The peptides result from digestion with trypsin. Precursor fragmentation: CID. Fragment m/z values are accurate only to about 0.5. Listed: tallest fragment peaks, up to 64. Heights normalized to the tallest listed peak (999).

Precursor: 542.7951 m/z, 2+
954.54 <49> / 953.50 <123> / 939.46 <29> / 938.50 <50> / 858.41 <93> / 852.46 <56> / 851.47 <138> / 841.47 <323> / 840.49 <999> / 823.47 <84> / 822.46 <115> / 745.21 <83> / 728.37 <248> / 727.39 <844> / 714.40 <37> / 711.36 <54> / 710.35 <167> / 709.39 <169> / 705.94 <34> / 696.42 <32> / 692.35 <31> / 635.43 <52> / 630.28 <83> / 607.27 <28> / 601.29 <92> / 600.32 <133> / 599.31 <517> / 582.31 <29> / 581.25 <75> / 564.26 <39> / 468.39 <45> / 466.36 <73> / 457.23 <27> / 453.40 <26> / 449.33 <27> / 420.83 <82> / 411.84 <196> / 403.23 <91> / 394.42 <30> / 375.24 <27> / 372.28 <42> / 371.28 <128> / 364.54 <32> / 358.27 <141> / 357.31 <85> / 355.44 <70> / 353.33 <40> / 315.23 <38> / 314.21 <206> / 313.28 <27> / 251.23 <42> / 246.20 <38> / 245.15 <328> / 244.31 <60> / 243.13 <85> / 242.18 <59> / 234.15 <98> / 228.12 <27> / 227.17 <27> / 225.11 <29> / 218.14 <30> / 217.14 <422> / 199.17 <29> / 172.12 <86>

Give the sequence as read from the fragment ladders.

Neutral precursor mass: 1083.576 Da, from m/z 542.7951 at charge 2+.

y series from the C-terminal end, starting value H2O + H+ (19.018):
y2 234.15: +215.13 = perhaps K/Q + S, or N + T (order unknown)
y3 371.28: +137.13 = H
y5 599.31: +228.03 = perhaps D + L/I, or E + V, or M + P, or N + N (order unknown)
y6 727.39: +128.08 = K/Q
y7 840.49: +113.10 = L/I
y8 953.50: +113.01 = L/I
What is left from the last y ion to MH+: 131.08 = M

Series: b; read from: N-terminus; start: a proton (1.007):
b2 245.15: +244.14 = perhaps D + E, or F + P, or L/I + M, or M(+15.99) + P (order unknown)
b3 358.27: +113.12 = L/I
b ion 714.40: +356.13 = a gap of unknown composition
b ion 851.47: +137.07 = H
b ion 938.50: +87.03 = S
Step from the final b ion to the whole peptide (MH+ - H2O): 128.07 = K/Q

Combined: MLL(K/Q)[228.03]HS(K/Q). These steps give only the mass of each gap. Read L as L or I.

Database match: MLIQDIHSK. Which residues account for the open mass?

Gap 228.03 -> DI (228.111)
Total: 1083.575 Da calculated, 1083.576 Da from the precursor.

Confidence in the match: almost certain, 99%
Peak labels:
m/z 217.14: a2+
m/z 227.17: b2-H2O+
m/z 234.15: y2+
m/z 243.13: y4++
m/z 245.15: b2+
m/z 358.27: b3+
m/z 371.28: y3+
m/z 372.28: y3+ iso1
m/z 411.84: y7-H2O++
m/z 420.83: y7++
m/z 466.36: y4-H2O+
m/z 581.25: y5-H2O+
m/z 599.31: y5+
m/z 600.32: y5+ iso1
m/z 696.42: b6-H2O+
m/z 709.39: y6-H2O+
m/z 714.40: b6+
m/z 727.39: y6+
m/z 728.37: y6+ iso1
m/z 822.46: y7-H2O+
m/z 840.49: y7+
m/z 841.47: y7+ iso1
m/z 851.47: b7+
m/z 852.46: b7+ iso1
m/z 938.50: b8+
m/z 939.46: b8+ iso1
m/z 953.50: y8+
m/z 954.54: y8+ iso1